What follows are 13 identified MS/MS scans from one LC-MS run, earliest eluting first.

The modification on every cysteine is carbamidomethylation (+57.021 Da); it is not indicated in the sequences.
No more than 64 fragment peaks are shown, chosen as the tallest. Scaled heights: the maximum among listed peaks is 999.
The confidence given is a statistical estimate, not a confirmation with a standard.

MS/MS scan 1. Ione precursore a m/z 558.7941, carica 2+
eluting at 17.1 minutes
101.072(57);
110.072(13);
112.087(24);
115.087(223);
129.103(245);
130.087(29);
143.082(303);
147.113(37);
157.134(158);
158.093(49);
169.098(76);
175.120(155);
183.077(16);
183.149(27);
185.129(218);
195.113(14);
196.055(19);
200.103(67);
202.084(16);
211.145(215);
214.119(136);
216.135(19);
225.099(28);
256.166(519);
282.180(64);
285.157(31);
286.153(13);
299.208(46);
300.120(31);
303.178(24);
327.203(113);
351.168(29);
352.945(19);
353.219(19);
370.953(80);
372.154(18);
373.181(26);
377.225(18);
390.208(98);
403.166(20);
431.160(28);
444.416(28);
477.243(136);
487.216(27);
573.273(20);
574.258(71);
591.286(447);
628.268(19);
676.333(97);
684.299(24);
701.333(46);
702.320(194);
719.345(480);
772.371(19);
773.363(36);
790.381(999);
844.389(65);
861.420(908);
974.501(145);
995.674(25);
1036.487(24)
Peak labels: y1 = 175.120 | y3 = 303.178 | y4 = 390.208 | y5 = 477.243 | y6 = 591.286 | y7 = 719.345 | y8 = 790.381 | y9 = 861.420 | y10 = 974.501 | b2 = 143.082 | b3 = 256.166 | b4 = 327.203 | y1-NH3 = 158.093 | y3-NH3 = 286.153 | y4-NH3 = 373.181 | y6-H2O = 573.273 | y6-NH3 = 574.258 | y7-H2O = 701.333 | y7-NH3 = 702.320 | y7-H2O++ = 351.168 | y8-H2O = 772.371 | y9-NH3 = 844.389 | a2 = 115.087 | a4 = 299.208 | AL-CO internal = 157.134 | AL internal = 185.129 | AQ internal = 200.103 | NS internal = 202.084 | imm Q = 101.072 | imm R-NH3 = 112.087
Suggested sequence: AALAAQNSSGAR (99%)
Cleavages seen: 9 of 11
From protein: Tetratricopeptide repeat protein (HMPREF9195_01050, A0AA87TGN9)
Location: 363-374
Stretches of unproven order: G10-A11

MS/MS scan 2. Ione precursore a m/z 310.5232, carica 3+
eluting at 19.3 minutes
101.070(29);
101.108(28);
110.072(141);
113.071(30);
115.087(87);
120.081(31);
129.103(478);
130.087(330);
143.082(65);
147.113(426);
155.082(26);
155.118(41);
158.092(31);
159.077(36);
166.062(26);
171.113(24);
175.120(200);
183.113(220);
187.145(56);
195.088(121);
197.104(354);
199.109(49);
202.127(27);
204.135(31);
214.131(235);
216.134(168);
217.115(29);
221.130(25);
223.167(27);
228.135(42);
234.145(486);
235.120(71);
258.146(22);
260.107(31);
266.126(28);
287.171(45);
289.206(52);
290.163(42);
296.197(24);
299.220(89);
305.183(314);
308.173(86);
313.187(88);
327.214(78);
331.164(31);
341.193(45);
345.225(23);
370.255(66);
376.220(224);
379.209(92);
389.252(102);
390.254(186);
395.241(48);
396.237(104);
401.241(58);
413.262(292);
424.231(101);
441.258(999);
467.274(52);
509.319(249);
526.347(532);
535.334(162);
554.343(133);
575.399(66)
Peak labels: y1 = 147.113 | y2 = 234.145 | y3 = 305.183 | y4 = 376.220 | b2 = 214.131 | b3 = 327.214 | b4 = 441.258 | b4++ = 221.130 | b5 = 554.343 | y1-H2O = 129.103 | y1-NH3 = 130.087 | y2-H2O = 216.134 | y3-H2O = 287.171 | b2-NH3 = 197.104 | b4-NH3 = 424.231 | a3 = 299.220 | a4 = 413.262 | a5 = 526.347 | AA-CO internal = 115.087 | AA internal = 143.082 | AS internal = 159.077 | LN internal = 228.135 | imm K = 101.108
Suggested sequence: GRLNIAASK (99%)
Cleavages seen: 7 of 8
From protein: Pyruvate, phosphate dikinase (HMPREF9195_01459, A0AA87NQM2)
Location: 172-180
Stretches of unproven order: G1-R2

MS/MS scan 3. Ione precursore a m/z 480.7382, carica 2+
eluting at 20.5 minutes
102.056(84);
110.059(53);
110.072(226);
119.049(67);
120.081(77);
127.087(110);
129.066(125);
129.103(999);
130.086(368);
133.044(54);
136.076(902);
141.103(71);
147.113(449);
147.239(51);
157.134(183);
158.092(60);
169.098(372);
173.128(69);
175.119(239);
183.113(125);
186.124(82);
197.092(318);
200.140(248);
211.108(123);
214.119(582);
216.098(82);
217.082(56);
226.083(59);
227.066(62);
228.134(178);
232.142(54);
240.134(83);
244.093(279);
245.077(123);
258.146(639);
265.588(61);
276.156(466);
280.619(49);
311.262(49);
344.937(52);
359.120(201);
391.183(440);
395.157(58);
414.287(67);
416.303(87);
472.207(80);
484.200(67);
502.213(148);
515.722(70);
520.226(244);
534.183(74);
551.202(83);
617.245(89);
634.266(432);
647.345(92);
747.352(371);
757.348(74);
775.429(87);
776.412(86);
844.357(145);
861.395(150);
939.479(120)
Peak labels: y1 = 147.113 | y2 = 276.156 | y3 = 391.183 | y4 = 520.226 | y5 = 634.266 | y6 = 747.352 | y7 = 861.395 | b2 = 214.119 | y1-H2O = 129.103 | y1-NH3 = 130.086 | y2-H2O = 258.146 | y4-H2O = 502.213 | y5-NH3 = 617.245 | b2-NH3 = 197.092 | a2 = 186.124 | NL-CO internal = 200.140 | NE-CO internal = 216.098 | ED-CO internal = 217.082 | NE-H2O internal = 226.083 | ED-H2O internal = 227.066 | NL internal = 228.134 | NE internal = 244.093 | ED internal = 245.077 | NED internal = 359.120 | LNED internal = 472.207 | imm E = 102.056
Suggested sequence: VNLNEDEK (99%)
Cleavages seen: 7 of 7
From protein: HAMP domain-containing protein (HMPREF9195_01860, A0AA87TEF3)
Location: 630-637
Stretches of unproven order: none

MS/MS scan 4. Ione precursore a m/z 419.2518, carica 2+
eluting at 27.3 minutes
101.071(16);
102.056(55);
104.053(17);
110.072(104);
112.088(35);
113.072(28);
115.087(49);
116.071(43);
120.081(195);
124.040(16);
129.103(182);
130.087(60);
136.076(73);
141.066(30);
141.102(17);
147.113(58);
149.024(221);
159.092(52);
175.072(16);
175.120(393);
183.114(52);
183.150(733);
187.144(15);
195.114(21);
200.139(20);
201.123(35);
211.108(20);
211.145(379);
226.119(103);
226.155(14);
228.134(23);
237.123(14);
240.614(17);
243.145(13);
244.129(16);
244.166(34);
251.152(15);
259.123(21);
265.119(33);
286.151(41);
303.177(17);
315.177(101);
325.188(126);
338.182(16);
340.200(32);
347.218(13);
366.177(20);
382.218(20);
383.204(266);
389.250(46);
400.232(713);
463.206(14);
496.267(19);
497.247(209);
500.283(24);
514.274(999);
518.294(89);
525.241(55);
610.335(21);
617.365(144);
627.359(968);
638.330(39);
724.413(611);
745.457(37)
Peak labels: y1 = 175.120 | y2 = 303.177 | y3 = 400.232 | y4 = 514.274 | y5 = 627.359 | y6 = 724.413 | b2 = 211.145 | y2-NH3 = 286.151 | y3-H2O = 382.218 | y3-NH3 = 383.204 | y4-H2O = 496.267 | y4-NH3 = 497.247 | y5-NH3 = 610.335 | b5-NH3 = 518.294 | a2 = 183.150 | LN-CO internal = 200.139 | PQ internal = 226.119 | LN internal = 228.134 | PLN internal = 325.188 | imm Q = 101.071 | imm R-NH3 = 112.088
Suggested sequence: LPLNPQR (99%)
Cleavages seen: 6 of 6
From protein: Aldehyde oxidase/xanthine dehydrogenase a/b hammerhead domain-containing protein (HMPREF9195_01260, A0AA87TGM8)
Location: 744-750
Stretches of unproven order: none

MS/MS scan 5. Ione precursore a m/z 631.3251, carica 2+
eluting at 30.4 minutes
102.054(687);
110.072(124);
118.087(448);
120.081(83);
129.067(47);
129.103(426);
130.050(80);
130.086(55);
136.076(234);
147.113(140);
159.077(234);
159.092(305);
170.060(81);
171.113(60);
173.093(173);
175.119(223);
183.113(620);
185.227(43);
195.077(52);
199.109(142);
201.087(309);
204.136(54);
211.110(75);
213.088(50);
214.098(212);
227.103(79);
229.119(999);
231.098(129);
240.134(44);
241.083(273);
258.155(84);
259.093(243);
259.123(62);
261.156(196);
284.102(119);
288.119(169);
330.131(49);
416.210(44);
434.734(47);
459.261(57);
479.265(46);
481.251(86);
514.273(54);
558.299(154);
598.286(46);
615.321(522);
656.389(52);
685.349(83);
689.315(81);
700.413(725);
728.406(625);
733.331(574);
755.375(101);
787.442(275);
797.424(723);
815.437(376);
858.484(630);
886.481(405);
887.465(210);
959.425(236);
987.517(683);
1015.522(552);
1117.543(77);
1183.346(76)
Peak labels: y1 = 118.087 | b2 = 258.155 | b5 = 558.299 | b6 = 615.321 | b7 = 728.406 | b8 = 815.437 | b9 = 886.481 | b10 = 1015.522 | y2-H2O = 229.119 | b6-NH3 = 598.286 | b8-H2O = 797.424 | b9-H2O++ = 434.734 | a7 = 700.413 | a8 = 787.442 | a9 = 858.484 | a10 = 987.517 | SAE internal = 288.119 | AEE internal = 330.131 | imm E = 102.054
Suggested sequence: TRQTAGLSAEEV (99%)
Cleavages seen: 8 of 11
From protein: ABC transporter permease (HMPREF9195_00120, A0AA87NNZ7)
Location: 355-366
Stretches of unproven order: T1-R2, Q3-A5

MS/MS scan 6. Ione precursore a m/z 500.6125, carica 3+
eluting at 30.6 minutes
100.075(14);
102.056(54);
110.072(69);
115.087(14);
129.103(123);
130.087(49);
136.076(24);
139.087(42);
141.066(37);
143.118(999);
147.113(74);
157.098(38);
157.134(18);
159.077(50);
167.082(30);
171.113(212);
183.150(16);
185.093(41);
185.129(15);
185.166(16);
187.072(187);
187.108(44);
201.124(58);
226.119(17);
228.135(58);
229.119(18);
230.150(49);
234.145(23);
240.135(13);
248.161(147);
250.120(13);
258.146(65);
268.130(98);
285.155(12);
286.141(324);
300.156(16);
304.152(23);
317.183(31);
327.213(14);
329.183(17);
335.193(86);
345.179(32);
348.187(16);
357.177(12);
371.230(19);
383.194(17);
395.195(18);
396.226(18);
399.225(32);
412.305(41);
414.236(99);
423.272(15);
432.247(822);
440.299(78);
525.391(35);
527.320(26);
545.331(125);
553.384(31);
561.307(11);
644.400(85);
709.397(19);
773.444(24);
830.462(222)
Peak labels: y1 = 147.113 | y2 = 234.145 | y3 = 348.187 | b3 = 327.213 | b4 = 440.299 | b5 = 553.384 | y1-H2O = 129.103 | y1-NH3 = 130.087 | b4-NH3 = 423.272 | a4 = 412.305 | a5 = 525.391 | imm E = 102.056
Suggested sequence: RVALLQEEAAANSK (90%)
Cleavages seen: 6 of 13
From protein: Methyl-accepting chemotaxis protein (HMPREF9195_01424, A0AA87NLM5)
Location: 91-104
Stretches of unproven order: R1-A3, Q6-A11
Further peaks fit a co-eluting peptide: AVGEVLPSTK (2+, m/z 500.79): b2 = 171.113 | b3 = 228.135 | y2 = 248.161 | y3 = 335.193 | b4 = 357.177 | y4 = 432.247 | y5 = 545.331 | y6 = 644.400 | y7 = 773.444 | y8 = 830.462

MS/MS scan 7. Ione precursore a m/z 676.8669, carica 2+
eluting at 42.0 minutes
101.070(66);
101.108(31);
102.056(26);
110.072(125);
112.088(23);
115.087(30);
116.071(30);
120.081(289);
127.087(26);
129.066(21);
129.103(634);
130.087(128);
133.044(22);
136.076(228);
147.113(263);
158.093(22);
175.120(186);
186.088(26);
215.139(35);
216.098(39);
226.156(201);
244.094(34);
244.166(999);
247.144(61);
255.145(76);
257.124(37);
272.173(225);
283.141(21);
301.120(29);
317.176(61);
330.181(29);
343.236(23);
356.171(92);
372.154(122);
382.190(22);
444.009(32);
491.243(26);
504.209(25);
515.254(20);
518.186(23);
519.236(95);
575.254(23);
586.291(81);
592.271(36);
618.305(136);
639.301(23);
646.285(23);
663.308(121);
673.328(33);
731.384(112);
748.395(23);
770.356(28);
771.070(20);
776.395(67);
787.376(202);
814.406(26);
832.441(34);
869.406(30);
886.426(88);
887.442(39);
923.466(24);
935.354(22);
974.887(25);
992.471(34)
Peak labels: y1 = 147.113 | y2 = 244.166 | y3 = 343.236 | b5 = 592.271 | b6 = 663.308 | b7 = 776.395 | b8 = 923.466 | y1-H2O = 129.103 | y1-NH3 = 130.087 | y2-H2O = 226.156 | b4-NH3 = 504.209 | b5-NH3 = 575.254 | b6-NH3 = 646.285 | a1 = 101.108 | NA-CO internal = 158.093 | NA internal = 186.088 | NAA internal = 257.124 | DNAA internal = 372.154 | imm F = 120.081 | imm Y = 136.076
Suggested sequence: KYDNAALFSVPK (99%)
Cleavages seen: 7 of 11
From protein: Large ribosomal subunit protein uL1 (rplA, A0AA87NLR8)
Location: 13-24
Stretches of unproven order: K1-A5

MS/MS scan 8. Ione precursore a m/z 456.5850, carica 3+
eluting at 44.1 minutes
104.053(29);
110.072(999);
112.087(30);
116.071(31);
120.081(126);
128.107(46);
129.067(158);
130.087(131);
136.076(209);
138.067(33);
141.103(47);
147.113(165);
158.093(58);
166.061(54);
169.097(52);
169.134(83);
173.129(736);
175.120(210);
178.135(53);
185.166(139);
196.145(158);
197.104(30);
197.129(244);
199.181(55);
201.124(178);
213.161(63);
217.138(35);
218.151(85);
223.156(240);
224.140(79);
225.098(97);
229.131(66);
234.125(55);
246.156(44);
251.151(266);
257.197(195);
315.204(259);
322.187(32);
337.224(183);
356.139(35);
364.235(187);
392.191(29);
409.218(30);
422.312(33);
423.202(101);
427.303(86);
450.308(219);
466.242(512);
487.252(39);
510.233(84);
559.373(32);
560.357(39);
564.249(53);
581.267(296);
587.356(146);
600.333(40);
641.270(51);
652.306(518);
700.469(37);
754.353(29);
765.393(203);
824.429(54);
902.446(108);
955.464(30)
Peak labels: y1 = 147.113 | y2 = 218.151 | y3 = 315.204 | y5 = 487.252 | y6 = 600.333 | y8 = 824.429 | y9 = 955.464 | b2 = 201.124 | y1-NH3 = 130.087 | a2 = 173.129 | MSH internal = 356.139 | HLGD internal = 423.202 | imm M = 104.053 | imm H = 110.072
Suggested sequence: SLVLMSHLGDPAK (99%)
Cleavages seen: 8 of 12
From protein: Phosphoglycerate kinase (pgk, A0AA87NM70)
Location: 53-65
Stretches of unproven order: S1-L2, V3-L4, S6-H7, G9-D10

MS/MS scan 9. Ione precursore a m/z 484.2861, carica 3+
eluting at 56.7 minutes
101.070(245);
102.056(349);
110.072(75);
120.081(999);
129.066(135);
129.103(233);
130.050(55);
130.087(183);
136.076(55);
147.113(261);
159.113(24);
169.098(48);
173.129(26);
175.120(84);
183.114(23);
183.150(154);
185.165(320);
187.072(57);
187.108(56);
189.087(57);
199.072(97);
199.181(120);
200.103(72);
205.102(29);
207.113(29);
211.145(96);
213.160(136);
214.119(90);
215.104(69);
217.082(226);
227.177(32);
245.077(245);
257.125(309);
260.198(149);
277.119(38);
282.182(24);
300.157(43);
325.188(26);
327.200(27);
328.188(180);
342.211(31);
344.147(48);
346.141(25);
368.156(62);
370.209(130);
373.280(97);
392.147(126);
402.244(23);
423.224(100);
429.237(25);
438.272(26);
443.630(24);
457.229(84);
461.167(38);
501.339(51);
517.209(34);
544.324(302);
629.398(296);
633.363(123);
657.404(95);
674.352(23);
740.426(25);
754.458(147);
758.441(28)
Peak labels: y1 = 175.120 | y5 = 544.324 | y6 = 657.404 | y7 = 754.458 | b2 = 214.119 | b3 = 327.200
Suggested sequence: VNLIDAAPIGVNVR (90%)
Cleavages seen: 6 of 13
From protein: UvrABC system protein A (HMPREF9195_02216, A0AA87NSN7)
Location: 576-589
Stretches of unproven order: V1-N2, I4-A7, G10-V13
Further peaks fit a co-eluting peptide: LVDEFSEGAQLLK (3+, m/z 483.59): y1 = 147.113 | b2 = 213.160 | y2 = 260.198 | b3 = 328.188 | y3 = 373.280 | b4 = 457.229 | y4 = 501.339 | y6 = 629.398 | y7 = 758.441

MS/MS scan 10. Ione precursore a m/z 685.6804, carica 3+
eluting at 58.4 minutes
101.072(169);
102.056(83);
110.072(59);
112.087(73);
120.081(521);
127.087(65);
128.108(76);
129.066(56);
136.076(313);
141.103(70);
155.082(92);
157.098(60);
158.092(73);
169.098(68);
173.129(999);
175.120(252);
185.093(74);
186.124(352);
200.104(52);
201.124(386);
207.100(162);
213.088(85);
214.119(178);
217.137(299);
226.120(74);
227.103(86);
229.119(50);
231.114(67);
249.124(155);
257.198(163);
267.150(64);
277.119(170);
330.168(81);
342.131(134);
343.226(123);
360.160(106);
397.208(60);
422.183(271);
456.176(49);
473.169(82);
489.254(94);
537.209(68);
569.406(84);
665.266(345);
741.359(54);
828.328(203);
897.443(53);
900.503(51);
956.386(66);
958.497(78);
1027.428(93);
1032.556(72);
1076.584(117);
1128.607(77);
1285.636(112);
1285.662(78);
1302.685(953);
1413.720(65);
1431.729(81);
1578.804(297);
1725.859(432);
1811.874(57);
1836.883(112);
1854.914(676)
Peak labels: y1 = 175.120 | y9 = 1076.584 | y11 = 1302.685 | y12 = 1431.729 | y13 = 1578.804 | y14 = 1725.859 | y15 = 1854.914 | b2 = 201.124 | b3 = 330.168 | y1-NH3 = 158.092 | y11-NH3 = 1285.662 | y12-H2O = 1413.720 | y15-H2O = 1836.883 | a2 = 173.129 | EP internal = 227.103 | VE internal = 229.119 | FT-H2O internal = 231.114 | FT internal = 249.124 | EF internal = 277.119 | imm E = 102.056 | imm R-NH3 = 112.087 | imm F = 120.081
Suggested sequence: TVEFFEPETPREFTIGR (90%)
Cleavages seen: 7 of 16
From protein: Phenylalanine--tRNA ligase beta subunit (pheT, A0AA87NP38)
Location: 366-382
Stretches of unproven order: T1-V2, P7-E8, T9-G16
Further peaks fit a co-eluting peptide: NVINPDEMIAQYGADSCR (3+, m/z 684.98): b2 = 214.119 | y3 = 422.183 | y4 = 537.209 | y6 = 665.266 | y7 = 828.328 | y9 = 1027.428

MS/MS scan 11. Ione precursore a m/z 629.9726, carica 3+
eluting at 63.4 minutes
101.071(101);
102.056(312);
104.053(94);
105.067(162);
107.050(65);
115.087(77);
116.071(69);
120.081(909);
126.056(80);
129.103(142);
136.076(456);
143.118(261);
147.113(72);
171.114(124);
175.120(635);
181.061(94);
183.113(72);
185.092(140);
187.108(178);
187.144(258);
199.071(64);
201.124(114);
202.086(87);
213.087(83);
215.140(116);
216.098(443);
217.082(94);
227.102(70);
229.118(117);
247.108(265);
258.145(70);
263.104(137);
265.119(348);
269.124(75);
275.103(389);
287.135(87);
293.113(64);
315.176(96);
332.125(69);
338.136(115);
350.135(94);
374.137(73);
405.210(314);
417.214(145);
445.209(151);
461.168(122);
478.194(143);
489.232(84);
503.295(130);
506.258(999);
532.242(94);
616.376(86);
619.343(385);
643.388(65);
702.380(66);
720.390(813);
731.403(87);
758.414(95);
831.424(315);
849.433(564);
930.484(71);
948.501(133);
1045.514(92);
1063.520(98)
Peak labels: y1 = 175.120 | y3 = 405.210 | y4 = 506.258 | y5 = 619.343 | y6 = 720.390 | y7 = 849.433 | y8 = 948.501 | y9 = 1063.520 | b2 = 293.113 | b3 = 350.135 | y2-NH3 = 287.135 | y4-NH3 = 489.232 | y6-H2O = 702.380 | y7-H2O = 831.424 | y8-H2O = 930.484 | y9-H2O = 1045.514 | b2-H2O = 275.103 | b3-H2O = 332.125 | b4-H2O = 445.209 | b5-H2O = 532.242 | a1 = 102.056 | a2 = 265.119 | GL-CO internal = 143.118 | GL internal = 171.114 | LS-H2O internal = 183.113 | TL-CO internal = 187.144 | LS internal = 201.124 | TL internal = 215.140 | SQ internal = 216.098 | VE internal = 229.118 | GLS internal = 258.145 | FD internal = 263.104 | SQFD internal = 478.194 | imm Q = 101.071 | imm F = 120.081 | imm Y = 136.076
Suggested sequence: EYGLSQFDVETLTTER (99%)
Cleavages seen: 10 of 15
From protein: Aspartyl/glutamyl-tRNA(Asn/Gln) amidotransferase subunit B (gatB, A0AA87TEE4)
Location: 322-337
Stretches of unproven order: E1-Y2, L4-F7, T14-E15

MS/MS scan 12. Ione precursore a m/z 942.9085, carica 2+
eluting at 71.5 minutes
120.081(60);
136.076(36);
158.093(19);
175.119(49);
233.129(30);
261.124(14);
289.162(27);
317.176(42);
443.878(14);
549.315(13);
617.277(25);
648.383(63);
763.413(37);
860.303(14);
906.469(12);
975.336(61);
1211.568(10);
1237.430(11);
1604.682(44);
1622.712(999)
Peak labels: y1 = 175.119 | y3 = 289.162 | y11++ = 617.277 | y14 = 1622.712 | y1-NH3 = 158.093 | y14-H2O = 1604.682 | PY-CO internal = 233.129 | PY internal = 261.124 | imm F = 120.081 | imm Y = 136.076
Suggested sequence: FDPYEGYEDEHTIGGR (90%)
Cleavages seen: 4 of 15
From protein: Putative peptidase (ygeY, A0A0B7GUD4)
Location: 94-109
Stretches of unproven order: F1-D2, P3-E5, G6-I13

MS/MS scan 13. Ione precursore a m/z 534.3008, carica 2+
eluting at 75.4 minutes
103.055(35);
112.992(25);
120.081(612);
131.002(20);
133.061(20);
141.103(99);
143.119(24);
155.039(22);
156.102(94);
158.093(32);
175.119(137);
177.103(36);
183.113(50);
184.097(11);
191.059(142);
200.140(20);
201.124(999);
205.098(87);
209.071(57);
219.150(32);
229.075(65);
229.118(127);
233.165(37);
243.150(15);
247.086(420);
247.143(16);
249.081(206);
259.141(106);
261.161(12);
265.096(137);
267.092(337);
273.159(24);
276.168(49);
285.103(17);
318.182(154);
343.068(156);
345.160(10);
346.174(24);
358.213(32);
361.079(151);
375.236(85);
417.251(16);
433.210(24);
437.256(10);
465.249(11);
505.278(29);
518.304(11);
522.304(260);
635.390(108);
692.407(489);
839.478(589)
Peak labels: y1 = 175.119 | y2 = 276.168 | y3 = 375.236 | y4 = 522.304 | y5 = 635.390 | y6 = 692.407 | y7 = 839.478 | b2 = 229.118 | b4 = 433.210 | y1-NH3 = 158.093 | y2-NH3 = 259.141 | y3-NH3 = 358.213 | y4-NH3 = 505.278 | a2 = 201.124 | FG-CO internal = 177.103 | FG internal = 205.098 | FV-CO internal = 219.150 | IF-CO internal = 233.165 | FV internal = 247.143 | IF internal = 261.161 | IFG internal = 318.182 | GLFV internal = 417.251 | FGLF internal = 465.249 | imm F = 120.081
Suggested sequence: DIFGLFVTR (99%)
Cleavages seen: 7 of 8
From protein: Methyl-accepting transducer domain-containing protein (HMPREF9195_00883, A0AA87TFC8)
Location: 262-270
Stretches of unproven order: D1-I2

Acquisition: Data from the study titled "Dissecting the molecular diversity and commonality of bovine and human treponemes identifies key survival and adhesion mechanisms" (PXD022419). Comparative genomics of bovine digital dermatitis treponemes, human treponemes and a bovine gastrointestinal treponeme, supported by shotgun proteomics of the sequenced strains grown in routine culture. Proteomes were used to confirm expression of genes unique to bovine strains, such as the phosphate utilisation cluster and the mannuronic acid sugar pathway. The sample: material: cell pellet. Protein digestion was performed with trypsin. Acquired on Q Exactive.